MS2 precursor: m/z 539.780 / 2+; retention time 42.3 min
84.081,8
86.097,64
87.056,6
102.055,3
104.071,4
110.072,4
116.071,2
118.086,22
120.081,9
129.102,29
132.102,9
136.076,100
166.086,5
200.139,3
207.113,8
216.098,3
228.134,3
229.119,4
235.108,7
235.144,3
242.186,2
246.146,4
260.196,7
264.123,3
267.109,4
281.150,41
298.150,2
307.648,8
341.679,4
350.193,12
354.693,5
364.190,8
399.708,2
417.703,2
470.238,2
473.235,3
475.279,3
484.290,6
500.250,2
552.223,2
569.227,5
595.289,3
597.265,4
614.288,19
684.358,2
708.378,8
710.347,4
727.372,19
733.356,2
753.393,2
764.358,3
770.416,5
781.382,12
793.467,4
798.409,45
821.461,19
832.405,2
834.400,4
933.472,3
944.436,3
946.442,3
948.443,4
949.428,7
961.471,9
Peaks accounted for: imm. K-NH3 = 84.081, imm. L/I = 86.097, imm. N = 87.056, imm. E = 102.055, y1+ = 118.086, imm. Y = 136.076, int(NI-CO) = 200.139, int(AY-CO) = 207.113, int(NI) = 228.134, int(AY) = 235.108, y2+ = 281.150, b5++ = 307.648, b6++ = 364.190, b7++ = 399.708, int(NQNI) = 470.238, b4+ = 500.250, b5-NH3+ = 597.265, b5+ = 614.288, b6-NH3+ = 710.347, b6+ = 727.372, a7+ = 770.416, b7-NH3+ = 781.382, b7+ = 798.409, a8+ = 933.472, b8+ = 961.471
ID: KENQNIAYV
Confidence: confident
Calculated monoisotopic mass: 1077.5455 Da
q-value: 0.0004
Protein: WD repeat-containing protein 76 (WDR76, Q9H967)

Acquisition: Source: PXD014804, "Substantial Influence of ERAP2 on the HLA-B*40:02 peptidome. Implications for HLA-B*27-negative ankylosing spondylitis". The origin of the sample is Homo sapiens. Recorded for this sample: strain: HMy2.C1R transfected with HLA-B*40:02; material: B lymphoblastoid cells; extract: HLA class I-bound peptides (W6/32 immunoaffinity, acid elution). Protease digestion: not performed. Peptides were fragmented with HCD and the spectra were recorded on Q Exactive.